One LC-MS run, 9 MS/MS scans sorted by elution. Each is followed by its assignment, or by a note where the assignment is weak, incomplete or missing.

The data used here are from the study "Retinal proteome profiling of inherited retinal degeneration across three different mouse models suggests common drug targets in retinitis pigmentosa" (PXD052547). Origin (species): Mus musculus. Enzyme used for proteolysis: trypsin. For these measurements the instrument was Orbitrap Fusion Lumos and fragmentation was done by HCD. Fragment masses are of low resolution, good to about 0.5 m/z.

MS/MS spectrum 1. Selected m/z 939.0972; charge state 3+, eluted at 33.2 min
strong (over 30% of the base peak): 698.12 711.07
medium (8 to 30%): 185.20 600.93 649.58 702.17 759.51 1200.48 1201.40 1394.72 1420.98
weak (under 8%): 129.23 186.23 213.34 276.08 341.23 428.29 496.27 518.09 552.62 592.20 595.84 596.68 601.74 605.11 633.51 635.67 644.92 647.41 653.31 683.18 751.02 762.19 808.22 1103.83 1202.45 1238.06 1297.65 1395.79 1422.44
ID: VIQWC[Carbamidomethyl]THHKDDPPPPEDDENKEK via the M+1 peak
Chance of being right: 90%
Intensity explained: 77%
From protein: S-phase kinase-associated protein 1 (Skp1, Q9WTX5)
Location: 58-80
Identified fragments: 129.23 is y1-H2O; 185.20 is a2; 213.34 is b2; 276.08 is y2; 341.23 is b3; 595.84 is b9++; 600.93 is y10++; 647.41 is y5; 649.58 is y11++; 653.31 is b10++; 698.12 is y12++; 702.17 is b11-H2O++; 711.07 is b11++; 759.51 is b12++; 808.22 is b13++; 1200.48 is y10; 1297.65 is y11; 1394.72 is y12; 1395.79 is y12 iso1; 1420.98 is b11

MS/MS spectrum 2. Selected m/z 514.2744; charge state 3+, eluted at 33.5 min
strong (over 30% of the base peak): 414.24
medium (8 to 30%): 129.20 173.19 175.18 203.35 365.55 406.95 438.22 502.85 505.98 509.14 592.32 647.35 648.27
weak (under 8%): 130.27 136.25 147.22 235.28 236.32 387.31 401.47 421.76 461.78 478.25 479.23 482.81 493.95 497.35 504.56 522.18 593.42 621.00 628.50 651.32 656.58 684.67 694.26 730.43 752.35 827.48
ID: no peptide assigned

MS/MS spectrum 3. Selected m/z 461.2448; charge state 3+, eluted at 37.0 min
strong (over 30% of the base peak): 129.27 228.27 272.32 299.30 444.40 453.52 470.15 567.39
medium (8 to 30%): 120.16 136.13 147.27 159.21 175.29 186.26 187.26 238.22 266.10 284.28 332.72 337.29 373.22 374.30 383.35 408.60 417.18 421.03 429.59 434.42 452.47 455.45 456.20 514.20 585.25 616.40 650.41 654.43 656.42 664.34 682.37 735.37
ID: SPSPTPSLPPSWK via the M+1 peak
Chance of being right: 60%
Identified fragments: 129.27 is y1-H2O; 147.27 is y1; 159.21 is imm(W); 272.32 is b3; 284.28 is b6++; 470.15 is b5; 567.39 is b6; 654.43 is b7

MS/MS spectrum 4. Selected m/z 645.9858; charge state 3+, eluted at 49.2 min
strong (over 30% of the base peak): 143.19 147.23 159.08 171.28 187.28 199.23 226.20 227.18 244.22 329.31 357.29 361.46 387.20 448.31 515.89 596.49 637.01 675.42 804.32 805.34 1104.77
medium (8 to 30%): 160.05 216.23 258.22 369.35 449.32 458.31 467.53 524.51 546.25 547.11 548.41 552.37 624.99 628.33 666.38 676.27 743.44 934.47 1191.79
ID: PQNKC[Carbamidomethyl]DDLDRFVMVAK
Chance of being right: 30%
Also possible: EDELWASFLNDVGPKSK via the M+1 peak (prob. 10%)
Identified fragments for the first candidate: 147.23 is y1; 159.08 is y3++; 226.20 is b2; 448.31 is y4; 449.32 is y4 iso1; 547.11 is y5; 628.33 is b5; 743.44 is b6

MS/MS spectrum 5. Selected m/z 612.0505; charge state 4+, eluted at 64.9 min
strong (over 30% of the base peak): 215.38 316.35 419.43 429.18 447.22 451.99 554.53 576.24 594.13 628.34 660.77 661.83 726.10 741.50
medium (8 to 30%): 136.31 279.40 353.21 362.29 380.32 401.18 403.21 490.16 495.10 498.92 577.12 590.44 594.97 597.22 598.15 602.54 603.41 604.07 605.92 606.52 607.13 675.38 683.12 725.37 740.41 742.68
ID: unknown

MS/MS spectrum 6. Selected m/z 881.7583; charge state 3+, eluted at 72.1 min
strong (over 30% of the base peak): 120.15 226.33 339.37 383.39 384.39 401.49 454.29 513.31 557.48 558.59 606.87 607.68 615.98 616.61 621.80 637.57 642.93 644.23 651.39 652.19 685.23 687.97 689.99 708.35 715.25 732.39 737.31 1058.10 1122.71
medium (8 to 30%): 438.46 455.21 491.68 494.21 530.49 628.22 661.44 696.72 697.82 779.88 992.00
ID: GGTNAEMAPQIDYTMMVFKPIAEK via the M+1 peak
Chance of being right: 60%
Also possible: GGTNAEMAPQ[Deamidated]IDYTMMVFKPIAEK (prob. 10%)
Identified fragments for the first candidate: 120.15 is imm(F); 530.49 is b6; 557.48 is y5; 558.59 is y5 iso1; 661.44 is b7; 685.23 is y6; 732.39 is b8; 992.00 is y17++

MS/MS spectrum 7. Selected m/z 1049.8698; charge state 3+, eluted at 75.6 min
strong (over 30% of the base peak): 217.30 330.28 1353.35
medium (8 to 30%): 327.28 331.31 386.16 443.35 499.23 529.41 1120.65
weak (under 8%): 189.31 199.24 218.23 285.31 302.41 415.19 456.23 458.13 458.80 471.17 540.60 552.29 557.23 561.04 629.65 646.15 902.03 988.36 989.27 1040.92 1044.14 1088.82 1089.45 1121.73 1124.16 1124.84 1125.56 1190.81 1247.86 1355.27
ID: SELLPNDMASLGTTALQFHPAGPLQTPSPR via the M+1 peak
Chance of being right: 50%
Also possible: SELLPN[Deamidated]DMASLGTTALQFHPAGPLQTPSPR (prob. 20%); SELLPNDMASLGTTALQ[Deamidated]FHPAGPLQTPSPR (prob. 5%); SELLPNDMASLGTTALQFHPAGPLQ[Deamidated]TPSPR (prob. 5%)
From protein: Isoform 2 of C-terminal-binding protein 2 (Ctbp2, P56546-2)
Location: 370-399
Identified fragments for the first candidate: 189.31 is a2; 199.24 is b2-H2O; 217.30 is b2; 330.28 is b3; 443.35 is b4; 456.23 is y4; 561.04 is y11++; 629.65 is y12++; 1088.82 is y21++; 1120.65 is y11; 1121.73 is y11 iso1; 1124.16 is y22++

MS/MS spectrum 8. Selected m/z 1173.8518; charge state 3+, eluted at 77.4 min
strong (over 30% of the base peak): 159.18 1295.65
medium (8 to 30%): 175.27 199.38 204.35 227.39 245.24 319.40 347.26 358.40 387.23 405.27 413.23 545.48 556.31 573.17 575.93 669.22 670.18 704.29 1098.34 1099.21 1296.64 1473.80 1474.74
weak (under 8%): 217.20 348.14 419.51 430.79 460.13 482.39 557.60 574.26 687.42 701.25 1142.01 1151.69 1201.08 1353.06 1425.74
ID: unidentified

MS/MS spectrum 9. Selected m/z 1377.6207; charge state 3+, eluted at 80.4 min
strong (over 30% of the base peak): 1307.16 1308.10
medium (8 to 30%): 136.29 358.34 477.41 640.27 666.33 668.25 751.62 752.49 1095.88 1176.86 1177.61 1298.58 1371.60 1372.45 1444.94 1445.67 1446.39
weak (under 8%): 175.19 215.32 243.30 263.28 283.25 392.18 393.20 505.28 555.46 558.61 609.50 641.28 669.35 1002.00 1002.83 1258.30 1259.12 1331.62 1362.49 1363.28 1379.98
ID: LEDFYSASSELFEPYYGEGGVDGDGDITRPENIN[Deamidated]AFR
Chance of being right: 55%
Also possible: LEDFYSASSELFEPYYGEGGVDGDGDITRPEN[Deamidated]INAFR (prob. 25%)
From protein: Cap-specific mRNA (nucleoside-2'-O-)-methyltransferase 1 (Cmtr1, Q9DBC3)
Location: 309-345
Identified fragments for the first candidate: 136.29 is imm(Y); 175.19 is y1; 243.30 is b2; 358.34 is b3; 393.20 is y3; 505.28 is b4; 640.27 is a5; 666.33 is y11++; 668.25 is b5; 669.35 is b5 iso1; 752.49 is y13++; 1095.88 is y21++; 1176.86 is y22++; 1298.58 is y24-NH3++ or y24-H2O++; 1307.16 is y24++; 1331.62 is y11; 1362.49 is y25-H2O++; 1444.94 is y26++